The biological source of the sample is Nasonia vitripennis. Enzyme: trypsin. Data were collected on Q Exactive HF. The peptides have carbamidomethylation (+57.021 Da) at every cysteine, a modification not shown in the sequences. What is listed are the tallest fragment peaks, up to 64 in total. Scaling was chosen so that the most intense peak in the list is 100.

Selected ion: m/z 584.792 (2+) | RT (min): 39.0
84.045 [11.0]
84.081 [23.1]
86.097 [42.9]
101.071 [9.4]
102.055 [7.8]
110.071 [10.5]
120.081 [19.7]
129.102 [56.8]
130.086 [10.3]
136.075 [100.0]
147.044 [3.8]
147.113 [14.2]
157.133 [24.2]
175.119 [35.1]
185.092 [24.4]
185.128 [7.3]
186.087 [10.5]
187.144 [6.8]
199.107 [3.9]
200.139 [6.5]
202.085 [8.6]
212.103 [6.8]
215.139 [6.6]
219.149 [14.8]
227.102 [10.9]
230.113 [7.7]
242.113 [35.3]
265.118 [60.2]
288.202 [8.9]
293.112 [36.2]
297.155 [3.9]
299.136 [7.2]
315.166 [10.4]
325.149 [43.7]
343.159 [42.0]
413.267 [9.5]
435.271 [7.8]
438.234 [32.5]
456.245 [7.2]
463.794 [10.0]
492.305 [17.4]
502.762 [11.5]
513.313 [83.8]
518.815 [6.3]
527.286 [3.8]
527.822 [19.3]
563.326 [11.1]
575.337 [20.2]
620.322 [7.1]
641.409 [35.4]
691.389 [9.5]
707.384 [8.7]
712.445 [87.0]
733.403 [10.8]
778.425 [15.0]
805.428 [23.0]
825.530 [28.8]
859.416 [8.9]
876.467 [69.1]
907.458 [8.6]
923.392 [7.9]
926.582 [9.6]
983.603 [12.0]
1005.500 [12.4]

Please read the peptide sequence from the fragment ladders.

Neutral mass 1167.569 Da (precursor m/z 584.792, 2+).

Start at 19.018 (water plus a proton) and follow the y series from the C-terminus:
y1 175.119: +156.101 = R
y2 288.202: +113.083 = L/I
y3 435.271: +147.069 = F
y4 563.326: +128.055 = Q
y5 691.389: +128.063 = Q
y6 805.428: +114.039 = N
y7 876.467: +71.039 = A
y8 1005.500: +129.033 = E
MH+ exceeds the last y ion by 163.08, corresponding to Y

Peptide match YEANQQFLR; calc. mass 1167.567 Da. Telling L from I takes more than these masses.

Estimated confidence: 99%
Peak annotations:
175.119  y1
288.202  y2
435.271  y3
563.326  y4
691.389  y5
805.428  y6
876.467  y7
1005.500  y8
293.112  b2
265.118  a2
84.045  imm E-H2O
86.097  imm L/I
101.071  imm Q
102.055  imm E
120.081  imm F
136.075  imm Y